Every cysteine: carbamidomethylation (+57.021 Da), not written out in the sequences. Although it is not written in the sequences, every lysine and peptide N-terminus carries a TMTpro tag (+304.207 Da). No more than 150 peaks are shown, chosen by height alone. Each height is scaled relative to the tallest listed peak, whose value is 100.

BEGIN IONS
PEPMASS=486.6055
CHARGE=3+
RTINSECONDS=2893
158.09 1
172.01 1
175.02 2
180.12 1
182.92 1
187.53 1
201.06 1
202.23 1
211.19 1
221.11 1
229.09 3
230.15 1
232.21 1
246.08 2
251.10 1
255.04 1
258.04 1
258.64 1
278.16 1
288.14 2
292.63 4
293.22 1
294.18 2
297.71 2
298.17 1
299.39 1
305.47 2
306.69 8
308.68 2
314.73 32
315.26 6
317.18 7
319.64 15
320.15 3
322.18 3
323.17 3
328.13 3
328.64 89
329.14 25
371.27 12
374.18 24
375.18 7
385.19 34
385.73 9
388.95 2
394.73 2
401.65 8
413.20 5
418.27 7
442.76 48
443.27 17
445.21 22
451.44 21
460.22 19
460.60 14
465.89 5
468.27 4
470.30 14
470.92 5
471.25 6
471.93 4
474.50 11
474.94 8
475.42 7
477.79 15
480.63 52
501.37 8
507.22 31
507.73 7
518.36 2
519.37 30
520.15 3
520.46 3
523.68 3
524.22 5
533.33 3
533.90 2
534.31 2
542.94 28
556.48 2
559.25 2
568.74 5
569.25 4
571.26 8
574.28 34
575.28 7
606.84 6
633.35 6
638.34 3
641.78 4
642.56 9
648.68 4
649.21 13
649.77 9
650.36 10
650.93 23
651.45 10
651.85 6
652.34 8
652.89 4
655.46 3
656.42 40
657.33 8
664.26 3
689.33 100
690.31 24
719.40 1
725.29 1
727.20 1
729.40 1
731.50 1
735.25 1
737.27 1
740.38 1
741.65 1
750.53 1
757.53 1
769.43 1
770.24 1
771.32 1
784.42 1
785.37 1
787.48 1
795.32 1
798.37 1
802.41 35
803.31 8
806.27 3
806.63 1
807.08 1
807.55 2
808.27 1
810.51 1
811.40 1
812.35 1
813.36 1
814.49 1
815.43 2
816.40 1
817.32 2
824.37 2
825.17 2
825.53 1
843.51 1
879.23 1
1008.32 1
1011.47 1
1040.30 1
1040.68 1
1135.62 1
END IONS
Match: LTHIDEAGAAR, confident
PTMs: only the fixed ones
Molecular formula: C56[13C]7H105N17[15N]2O20
Calculated monoisotopic mass: 1456.7959 Da
Backbone bonds with an ion: 10 of 10
Observed mass: 1456.795 Da
Fragment annotation: y1 = 175.02, y2-NH3 = 229.09, y2 = 246.08, y3 = 317.18, b3^2+ = 328.64, y4 = 374.18, y4 isotope = 375.18, b4^2+ = 385.19, y8^2+ = 401.65, b1 = 418.27, b5^2+ = 442.76, y5 = 445.21, y9^2+ = 470.30, p-H2O^3+ = 480.63, b2-H2O = 501.37, b6^2+ = 507.22, b2 = 519.37, b7^2+ = 542.94, y6 = 574.28, y6 isotope = 575.28, b9^2+ = 606.84, b10^2+ = 642.56, b3 = 656.42, b3 isotope = 657.33, y7 = 689.33, y7 isotope = 690.31, y8 = 802.41, y8 isotope = 803.31

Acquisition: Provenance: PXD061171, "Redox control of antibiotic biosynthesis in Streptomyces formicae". The sample originates from Streptomyces formicae. The proteins were cleaved with trypsin. Fragment spectra were generated by CID and measured on Orbitrap Eclipse. Fragment tolerance: 0.5 m/z.